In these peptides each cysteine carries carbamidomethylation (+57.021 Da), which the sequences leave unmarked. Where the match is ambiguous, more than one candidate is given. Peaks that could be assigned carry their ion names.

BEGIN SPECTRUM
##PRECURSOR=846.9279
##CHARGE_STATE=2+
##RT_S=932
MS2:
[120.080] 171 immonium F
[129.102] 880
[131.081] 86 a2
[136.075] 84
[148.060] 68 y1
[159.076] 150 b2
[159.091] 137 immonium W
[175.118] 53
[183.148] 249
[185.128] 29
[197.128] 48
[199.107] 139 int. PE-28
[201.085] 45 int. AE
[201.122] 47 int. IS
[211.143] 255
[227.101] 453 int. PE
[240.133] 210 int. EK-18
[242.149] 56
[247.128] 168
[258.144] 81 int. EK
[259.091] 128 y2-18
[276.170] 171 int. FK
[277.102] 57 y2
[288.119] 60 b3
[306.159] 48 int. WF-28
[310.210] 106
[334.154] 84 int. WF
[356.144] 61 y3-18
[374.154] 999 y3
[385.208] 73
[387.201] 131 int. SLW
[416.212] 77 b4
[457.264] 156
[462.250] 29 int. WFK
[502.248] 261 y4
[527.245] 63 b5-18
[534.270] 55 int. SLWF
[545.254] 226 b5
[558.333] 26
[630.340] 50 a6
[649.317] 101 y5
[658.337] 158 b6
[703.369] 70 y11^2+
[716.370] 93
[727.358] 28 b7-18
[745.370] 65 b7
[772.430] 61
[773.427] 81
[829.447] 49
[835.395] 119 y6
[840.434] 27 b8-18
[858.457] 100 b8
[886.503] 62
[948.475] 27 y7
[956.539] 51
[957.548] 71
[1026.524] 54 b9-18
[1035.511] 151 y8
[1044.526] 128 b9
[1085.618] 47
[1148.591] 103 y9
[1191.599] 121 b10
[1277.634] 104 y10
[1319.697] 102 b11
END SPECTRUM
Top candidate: SAEKEISLWFKPEE - high, 99%
Mass error: +0.4 ppm
Explained intensity: 67%
Source protein: Nucleoside diphosphate kinase B (NME2, P22392)
Protein's organism: Homo sapiens
Observed mass: 1691.841 Da
Order not fixed by the main ion series: S1-A2

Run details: Species sampled: Homo sapiens. Fragmented by HCD.